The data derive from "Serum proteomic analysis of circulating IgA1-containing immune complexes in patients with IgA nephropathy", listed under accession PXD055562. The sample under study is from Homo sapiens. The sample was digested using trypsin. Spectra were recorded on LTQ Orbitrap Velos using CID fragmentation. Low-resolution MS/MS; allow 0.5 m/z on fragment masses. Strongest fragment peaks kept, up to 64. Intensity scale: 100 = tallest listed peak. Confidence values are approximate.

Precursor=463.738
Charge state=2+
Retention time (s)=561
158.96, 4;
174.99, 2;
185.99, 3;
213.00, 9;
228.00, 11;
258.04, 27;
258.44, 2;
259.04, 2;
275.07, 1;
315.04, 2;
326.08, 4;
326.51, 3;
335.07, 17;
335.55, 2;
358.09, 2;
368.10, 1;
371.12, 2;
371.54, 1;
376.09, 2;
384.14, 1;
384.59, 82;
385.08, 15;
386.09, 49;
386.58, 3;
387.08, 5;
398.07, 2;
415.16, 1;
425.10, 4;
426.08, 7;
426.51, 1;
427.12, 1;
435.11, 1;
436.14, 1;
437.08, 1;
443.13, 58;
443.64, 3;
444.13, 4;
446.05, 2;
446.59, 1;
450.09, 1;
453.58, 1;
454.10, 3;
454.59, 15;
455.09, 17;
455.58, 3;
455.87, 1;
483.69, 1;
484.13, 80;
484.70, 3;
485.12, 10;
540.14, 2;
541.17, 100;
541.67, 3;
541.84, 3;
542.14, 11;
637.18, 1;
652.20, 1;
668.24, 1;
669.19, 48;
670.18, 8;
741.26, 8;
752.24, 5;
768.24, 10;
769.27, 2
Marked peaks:
541.17  b5
484.13  b4
443.13  y4
386.09  y3
454.59  parent-H2O^2
213.00  y4-H2O^2
425.10  y4-H2O
158.96  imm. W
315.04  y5^2
Proposed peptides:
1. LALWGEHT (fair, 65%)
2. something unlisted (speculative, 35%)